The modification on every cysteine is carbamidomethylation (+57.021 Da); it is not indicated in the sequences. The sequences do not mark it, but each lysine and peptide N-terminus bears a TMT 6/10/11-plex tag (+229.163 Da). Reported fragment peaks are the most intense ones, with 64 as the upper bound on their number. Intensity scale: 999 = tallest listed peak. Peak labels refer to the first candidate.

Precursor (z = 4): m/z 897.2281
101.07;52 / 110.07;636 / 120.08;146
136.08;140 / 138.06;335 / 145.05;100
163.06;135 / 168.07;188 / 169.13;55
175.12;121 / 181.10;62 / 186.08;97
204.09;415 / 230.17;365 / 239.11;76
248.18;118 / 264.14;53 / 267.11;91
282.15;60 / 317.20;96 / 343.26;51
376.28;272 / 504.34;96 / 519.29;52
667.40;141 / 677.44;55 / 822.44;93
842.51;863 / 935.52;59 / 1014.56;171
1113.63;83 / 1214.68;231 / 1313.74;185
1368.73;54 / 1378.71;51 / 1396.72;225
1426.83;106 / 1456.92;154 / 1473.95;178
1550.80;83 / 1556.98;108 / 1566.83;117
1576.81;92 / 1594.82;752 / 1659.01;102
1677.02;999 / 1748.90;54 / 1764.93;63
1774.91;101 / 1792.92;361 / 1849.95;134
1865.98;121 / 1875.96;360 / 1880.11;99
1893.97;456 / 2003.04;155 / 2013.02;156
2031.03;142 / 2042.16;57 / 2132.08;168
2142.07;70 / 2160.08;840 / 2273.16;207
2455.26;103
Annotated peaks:
| m/z | ion |
|---|---|
| 175.12 | y1 |
| 519.29 | y5 |
| 842.51 | y8 |
| 1014.56 | y10 |
| 1113.63 | y11 |
| 1214.68 | y12 |
| 1313.74 | y13 |
| 1426.83 | y14 |
| 317.20 | b1 |
| 1396.72 | b12 |
| 1594.82 | b14 |
| 1792.92 | b16 |
| 1893.97 | b17 |
| 2031.03 | b18 |
| 2160.08 | b19 |
| 2273.16 | b20 |
| 1378.71 | b12-H2O |
| 1576.81 | b14-H2O |
| 1774.91 | b16-H2O |
| 1875.96 | b17-H2O |
| 2013.02 | b18-H2O |
| 2142.07 | b19-H2O |
| 2455.26 | b22-H2O |
| 1368.73 | a12 |
| 1566.83 | a14 |
| 1764.93 | a16 |
| 1865.98 | a17 |
| 2003.04 | a18 |
| 2132.08 | a19 |
| 239.11 | int. TH |
| 267.11 | int. HE |
| 110.07 | imm(H) |
| 230.17 | intact tag |
Interpretation: SPGCRPLPSAGSPTPTTHEIVTVGDPLLSSGLR
Assignment confidence: 0.90
Mods: only the fixed ones
Share of listed intensity explained: 62%
Backbone bonds with an ion: 14 of 32
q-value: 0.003
Protein match: Histone-lysine N-methyltransferase 2A (KMT2A, Q03164)
Position in protein: 2156-2188
Organism: Homo sapiens
Residues whose order the peaks leave open: P2-S12, P13-T14, P15-T16, G24-D25, P26-L28, S29-L32

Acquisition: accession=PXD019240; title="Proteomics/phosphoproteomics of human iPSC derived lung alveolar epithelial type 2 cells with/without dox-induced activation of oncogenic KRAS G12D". Sample source (organism): Homo sapiens. The sample: strain: iPSC line with NKX2-1 GFP and SFTPC tdTomato reporters; material: iPSC-derived alveolar epithelial type 2 cells; genotype: doxycycline-inducible KRAS G12D in AAVS1; extract: whole proteome; tmt mix: doxycycline vs vehicle. Digestion of the proteins employed trypsin. The mass spectrometer used for acquisition was Q Exactive HF-X. Charge deconvolution was applied to those fragments whose charge was readable.